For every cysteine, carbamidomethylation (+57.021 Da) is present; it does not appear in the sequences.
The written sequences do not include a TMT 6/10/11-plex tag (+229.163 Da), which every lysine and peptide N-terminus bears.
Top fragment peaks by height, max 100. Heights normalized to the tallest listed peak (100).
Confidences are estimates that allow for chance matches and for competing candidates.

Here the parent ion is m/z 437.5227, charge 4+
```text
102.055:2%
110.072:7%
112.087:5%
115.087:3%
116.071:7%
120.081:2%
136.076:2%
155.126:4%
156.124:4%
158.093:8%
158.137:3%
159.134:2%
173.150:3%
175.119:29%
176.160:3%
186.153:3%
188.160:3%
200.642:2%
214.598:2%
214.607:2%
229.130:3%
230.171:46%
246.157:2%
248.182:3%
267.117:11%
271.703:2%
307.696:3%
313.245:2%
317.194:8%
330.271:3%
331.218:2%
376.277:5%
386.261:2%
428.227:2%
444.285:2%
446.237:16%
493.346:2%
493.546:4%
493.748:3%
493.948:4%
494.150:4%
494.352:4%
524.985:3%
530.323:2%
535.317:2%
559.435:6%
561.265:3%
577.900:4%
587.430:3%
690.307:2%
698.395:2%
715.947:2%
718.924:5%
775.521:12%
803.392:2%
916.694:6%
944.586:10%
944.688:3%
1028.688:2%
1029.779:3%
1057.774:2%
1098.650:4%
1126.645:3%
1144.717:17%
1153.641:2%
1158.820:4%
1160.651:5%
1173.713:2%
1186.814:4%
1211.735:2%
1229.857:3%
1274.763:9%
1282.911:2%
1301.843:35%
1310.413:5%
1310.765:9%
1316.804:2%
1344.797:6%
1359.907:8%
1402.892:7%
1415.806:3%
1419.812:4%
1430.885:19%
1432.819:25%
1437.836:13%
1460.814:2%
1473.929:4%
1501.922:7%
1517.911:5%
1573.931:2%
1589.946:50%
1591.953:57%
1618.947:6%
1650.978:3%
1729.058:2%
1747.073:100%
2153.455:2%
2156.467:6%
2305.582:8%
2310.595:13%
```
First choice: KKLEDEAAR (99%)
Chemical formula: C68[13C]12H138N17[15N]3O22
Error: +0.5 ppm
Explained intensity: 44%
Backbone bonds with an ion: 8 of 8
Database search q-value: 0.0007
Species: Homo sapiens
Neutral mass: 1746.062 Da
Annotation: 175.119: y(1), 246.157: y(2), 317.194: y(3), 446.237: y(4), 561.265: y(5), 690.307: y(6), 803.392: y(7), 1160.651: y(8), 587.430: b(1), 944.688: b(2), 1057.774: b(3), 1186.814: b(4), 1301.843: b(5), 1430.885: b(6), 715.947: b(6)++, 1501.922: b(7), 158.093: y(1)-NH3, 229.130: y(2)-NH3, 428.227: y(4)-H2O, 559.435: a(1), 916.694: a(2), 1029.779: a(3), 1158.820: a(4), 1402.892: a(6), 1473.929: a(7), 1747.073: precursor, 102.055: E immonium, 112.087: R-NH3 immonium, 230.171: whole tag

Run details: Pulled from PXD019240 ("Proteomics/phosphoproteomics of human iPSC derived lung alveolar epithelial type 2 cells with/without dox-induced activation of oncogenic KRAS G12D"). The sample comes from Homo sapiens. The sample: strain: iPSC line with NKX2-1 GFP and SFTPC tdTomato reporters; material: iPSC-derived alveolar epithelial type 2 cells; genotype: doxycycline-inducible KRAS G12D in AAVS1; extract: whole proteome; tmt mix: doxycycline vs vehicle. enzyme=trypsin. Spectra were acquired on Q Exactive HF-X. The software merged each recognised isotope cluster into one peak at charge 1.